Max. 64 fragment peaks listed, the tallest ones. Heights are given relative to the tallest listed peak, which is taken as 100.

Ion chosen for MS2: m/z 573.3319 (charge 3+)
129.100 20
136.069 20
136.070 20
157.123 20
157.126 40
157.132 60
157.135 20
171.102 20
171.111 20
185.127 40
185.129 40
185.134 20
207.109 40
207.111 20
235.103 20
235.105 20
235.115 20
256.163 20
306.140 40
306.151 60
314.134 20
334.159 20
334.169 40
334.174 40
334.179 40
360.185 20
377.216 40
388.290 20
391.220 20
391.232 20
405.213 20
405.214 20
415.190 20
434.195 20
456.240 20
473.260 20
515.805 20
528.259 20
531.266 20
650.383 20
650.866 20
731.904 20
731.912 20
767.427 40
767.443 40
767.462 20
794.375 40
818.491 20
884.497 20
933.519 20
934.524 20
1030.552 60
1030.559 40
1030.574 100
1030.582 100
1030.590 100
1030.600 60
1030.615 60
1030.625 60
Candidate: ALAYAVVPDTITDKLK
Assignment confidence: 0.90
Mods: none; Chemical formula: C79H132N18O24; Monoisotopic mass: 1716.9662 Da; Mass error: +4.5 ppm; Intensity explained: 20%; From protein: Alanine--tRNA ligase (CHLRE_02g143200v5, A0A2K3E3Y9); Protein's organism: Chlamydomonas reinhardtii; Neutral mass: 1716.974 Da
Matched peaks:
ion	m/z
a2	157.135
b2	185.129
b3	256.163
y3	388.290
y12 2+	650.383
y13 2+	731.912
y14 2+	767.427
b8-H2O	767.443
y7	818.491
y8	933.519
y8 isotope	934.524
y9	1030.582

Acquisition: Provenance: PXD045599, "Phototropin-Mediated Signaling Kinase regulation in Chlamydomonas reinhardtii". The specimen is from Chlamydomonas reinhardtii. The digestion used trypsin. The experiment used TripleTOF 5600 as its mass spectrometer.